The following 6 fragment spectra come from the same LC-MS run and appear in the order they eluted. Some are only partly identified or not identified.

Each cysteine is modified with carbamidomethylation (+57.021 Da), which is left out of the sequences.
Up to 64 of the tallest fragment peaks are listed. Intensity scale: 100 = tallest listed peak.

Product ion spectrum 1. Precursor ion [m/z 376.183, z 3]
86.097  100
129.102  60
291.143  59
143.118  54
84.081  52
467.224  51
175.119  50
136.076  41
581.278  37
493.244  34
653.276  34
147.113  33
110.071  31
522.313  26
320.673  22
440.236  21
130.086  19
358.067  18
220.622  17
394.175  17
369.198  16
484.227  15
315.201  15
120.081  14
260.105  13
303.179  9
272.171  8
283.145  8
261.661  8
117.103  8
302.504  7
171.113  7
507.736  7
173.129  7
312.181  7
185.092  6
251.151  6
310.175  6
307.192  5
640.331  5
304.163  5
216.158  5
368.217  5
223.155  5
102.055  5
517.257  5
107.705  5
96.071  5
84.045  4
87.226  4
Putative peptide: not identified

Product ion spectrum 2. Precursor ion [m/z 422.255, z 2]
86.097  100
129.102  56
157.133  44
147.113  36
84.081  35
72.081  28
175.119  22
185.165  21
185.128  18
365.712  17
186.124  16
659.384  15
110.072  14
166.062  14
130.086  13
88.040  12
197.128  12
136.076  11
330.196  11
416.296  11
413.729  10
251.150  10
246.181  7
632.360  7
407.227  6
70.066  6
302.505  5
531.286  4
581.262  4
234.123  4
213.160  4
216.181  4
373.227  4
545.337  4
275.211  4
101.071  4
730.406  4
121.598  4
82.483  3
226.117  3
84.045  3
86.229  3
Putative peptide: LANELRK - 0.70; or ALNELRK - 0.10; or IANELRK - 0.05
Peak assignments for the first candidate:
86.097  100 (imm L/I)
129.102  56 (y1-H2O)
157.133  44 (a2)
147.113  36 (y1)
84.081  35 (imm K-NH3)
72.081  28 (?)
175.119  22 (?)
185.165  21 (?)
185.128  18 (b2)
365.712  17 (y6++)
186.124  16 (?)
659.384  15 (y5)
110.072  14 (?)
166.062  14 (?)
130.086  13 (y1-NH3)
88.040  12 (?)
197.128  12 (?)
136.076  11 (?)
330.196  11 (y5++)
416.296  11 (y3)
413.729  10 (?)
251.150  10 (?)
246.181  7 (?)
632.360  7 (?)
407.227  6 (?)
70.066  6 (?)
302.505  5 (?)
531.286  4 (?)
581.262  4 (?)
234.123  4 (?)
213.160  4 (?)
216.181  4 (?)
373.227  4 (?)
545.337  4 (y4)
275.211  4 (?)
101.071  4 (?)
730.406  4 (?)
121.598  4 (?)
82.483  3 (?)
226.117  3 (?)
84.045  3 (imm E-H2O)
86.229  3 (?)

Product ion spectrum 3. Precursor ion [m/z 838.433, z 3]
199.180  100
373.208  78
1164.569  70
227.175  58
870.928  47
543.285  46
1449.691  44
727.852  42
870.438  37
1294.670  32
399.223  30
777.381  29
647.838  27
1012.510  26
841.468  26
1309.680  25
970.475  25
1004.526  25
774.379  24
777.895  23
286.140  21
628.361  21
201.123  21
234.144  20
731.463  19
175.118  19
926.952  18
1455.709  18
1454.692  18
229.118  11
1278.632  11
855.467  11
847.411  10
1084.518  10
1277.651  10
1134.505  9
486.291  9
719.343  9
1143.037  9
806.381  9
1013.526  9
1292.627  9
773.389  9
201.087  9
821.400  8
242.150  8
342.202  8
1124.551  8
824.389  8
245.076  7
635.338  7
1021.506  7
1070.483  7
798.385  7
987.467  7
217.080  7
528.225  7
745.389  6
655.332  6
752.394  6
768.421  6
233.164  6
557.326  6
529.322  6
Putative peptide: no reliable match

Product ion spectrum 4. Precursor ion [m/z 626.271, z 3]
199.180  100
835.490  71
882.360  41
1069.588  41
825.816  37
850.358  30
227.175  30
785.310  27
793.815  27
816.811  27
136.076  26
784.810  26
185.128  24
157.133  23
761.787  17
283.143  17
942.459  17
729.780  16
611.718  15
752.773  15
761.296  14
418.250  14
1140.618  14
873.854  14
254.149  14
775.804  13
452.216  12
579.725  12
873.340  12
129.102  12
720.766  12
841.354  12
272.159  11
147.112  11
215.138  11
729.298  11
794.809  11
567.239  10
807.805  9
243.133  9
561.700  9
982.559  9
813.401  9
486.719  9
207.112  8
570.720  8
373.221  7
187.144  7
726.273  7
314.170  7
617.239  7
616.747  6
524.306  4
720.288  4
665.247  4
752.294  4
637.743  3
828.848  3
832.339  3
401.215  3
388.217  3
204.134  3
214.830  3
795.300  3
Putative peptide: no peptide assigned

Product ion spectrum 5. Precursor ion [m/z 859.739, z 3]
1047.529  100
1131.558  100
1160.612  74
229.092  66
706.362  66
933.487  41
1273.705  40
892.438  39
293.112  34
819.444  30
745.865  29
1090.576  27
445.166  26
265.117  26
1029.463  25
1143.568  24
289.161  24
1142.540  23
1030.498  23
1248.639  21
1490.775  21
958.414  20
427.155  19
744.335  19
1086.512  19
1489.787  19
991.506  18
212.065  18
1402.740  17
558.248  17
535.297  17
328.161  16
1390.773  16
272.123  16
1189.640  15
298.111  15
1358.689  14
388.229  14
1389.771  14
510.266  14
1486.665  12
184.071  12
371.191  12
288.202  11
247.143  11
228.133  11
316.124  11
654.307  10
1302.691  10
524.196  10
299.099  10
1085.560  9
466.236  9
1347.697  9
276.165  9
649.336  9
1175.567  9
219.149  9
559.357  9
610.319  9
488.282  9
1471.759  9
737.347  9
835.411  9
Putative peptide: no confident match
Part of the spectrum fits: NNSELLNNLGNFVNR, 2+, precursor 859.44. Ions: 229.09 [b2], 289.16 [y2], 316.12 [b3], 388.23 [y3], 445.17 [b4], 535.30 [y4], 558.25 [b5], 706.36 [y6], 819.44 [y7], 933.49 [y8], 1047.53 [y9], 1160.61 [y10], 1273.71 [y11], 1402.74 [y12]

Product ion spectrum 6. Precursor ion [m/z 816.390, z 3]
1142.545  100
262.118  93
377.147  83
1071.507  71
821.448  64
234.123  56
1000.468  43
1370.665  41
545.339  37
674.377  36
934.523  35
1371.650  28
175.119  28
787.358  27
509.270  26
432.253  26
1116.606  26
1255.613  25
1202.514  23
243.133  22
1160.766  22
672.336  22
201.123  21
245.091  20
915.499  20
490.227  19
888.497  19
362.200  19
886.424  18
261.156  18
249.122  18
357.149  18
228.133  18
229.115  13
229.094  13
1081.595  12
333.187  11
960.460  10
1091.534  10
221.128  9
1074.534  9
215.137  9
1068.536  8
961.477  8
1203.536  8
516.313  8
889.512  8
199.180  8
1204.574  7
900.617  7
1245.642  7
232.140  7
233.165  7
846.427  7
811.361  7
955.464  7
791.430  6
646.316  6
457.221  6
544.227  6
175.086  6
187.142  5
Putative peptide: no confident match

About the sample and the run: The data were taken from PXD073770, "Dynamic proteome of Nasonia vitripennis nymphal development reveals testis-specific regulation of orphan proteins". The material is from Nasonia vitripennis. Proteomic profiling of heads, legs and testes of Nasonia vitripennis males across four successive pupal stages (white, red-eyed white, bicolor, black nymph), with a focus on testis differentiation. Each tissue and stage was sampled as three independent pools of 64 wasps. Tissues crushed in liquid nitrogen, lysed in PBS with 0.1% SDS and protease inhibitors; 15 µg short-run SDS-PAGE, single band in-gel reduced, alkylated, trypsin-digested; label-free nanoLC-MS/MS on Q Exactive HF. The protein sample was treated with trypsin for digestion. Mass spectrometer used: Q Exactive HF.